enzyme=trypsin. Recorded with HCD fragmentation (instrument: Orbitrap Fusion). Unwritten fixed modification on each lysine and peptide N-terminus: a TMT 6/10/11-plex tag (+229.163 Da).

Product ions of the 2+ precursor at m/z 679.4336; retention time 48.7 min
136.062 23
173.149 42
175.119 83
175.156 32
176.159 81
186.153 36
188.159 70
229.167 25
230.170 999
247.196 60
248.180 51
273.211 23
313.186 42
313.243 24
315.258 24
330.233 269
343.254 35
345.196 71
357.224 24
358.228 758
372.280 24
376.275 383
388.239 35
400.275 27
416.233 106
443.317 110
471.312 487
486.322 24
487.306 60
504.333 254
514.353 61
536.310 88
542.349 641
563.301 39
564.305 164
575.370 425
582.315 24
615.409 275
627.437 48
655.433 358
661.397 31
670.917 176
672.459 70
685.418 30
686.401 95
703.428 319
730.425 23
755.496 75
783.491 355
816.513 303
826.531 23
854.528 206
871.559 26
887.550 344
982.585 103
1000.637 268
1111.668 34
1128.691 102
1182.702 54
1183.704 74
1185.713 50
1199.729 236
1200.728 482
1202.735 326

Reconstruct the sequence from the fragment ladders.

Precursor m/z 679.4336 at 2+ works out to 1356.853 Da neutral mass.

Reading the y ions from the C-terminus, with water plus a proton (19.018) as the start:
y1 376.275: +357.257 = K(+229.16)
y2 504.333: +128.058 = Q
y3 575.370: +71.037 = A
y4 703.428: +128.058 = Q
y5 816.513: +113.085 = L/I
y6 887.550: +71.037 = A
y7 1000.637: +113.087 = L/I
Going from the last y ion to the whole peptide (MH+): 357.22 = Q with the terminal +229.16

We read the b series from the N-terminus, starting from a proton (1.007):
b1 358.228: +357.221 = Q with the terminal +229.16
b2 471.312: +113.084 = L/I
b3 542.349: +71.037 = A
b4 655.433: +113.084 = L/I
b5 783.491: +128.058 = Q
b6 854.528: +71.037 = A
b7 982.585: +128.057 = Q
Spacing between the final b ion and MH+ minus water: 357.26 = K(+229.16)

The matching sequence is QLALQAQK, which has a calculated mass of 1356.849 Da. These steps cannot tell L from I.

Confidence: secure
Assigned peaks: 376.275 -> y_1 | 504.333 -> y_2 | 575.370 -> y_3 | 703.428 -> y_4 | 816.513 -> y_5 | 887.550 -> y_6 | 1000.637 -> y_7 | 358.228 -> b_1 | 471.312 -> b_2 | 542.349 -> b_3 | 655.433 -> b_4 | 783.491 -> b_5 | 854.528 -> b_6 | 982.585 -> b_7 | 486.322 -> y_2-18 | 487.306 -> y_2-17 | 685.418 -> y_4-18 | 686.401 -> y_4-17 | 330.233 -> a_1 | 443.317 -> a_2 | 514.353 -> a_3 | 627.437 -> a_4 | 755.496 -> a_5 | 826.531 -> a_6 | 670.917 -> precursor-17^2+ | 313.186 -> internal ALQ | 230.170 -> tag ion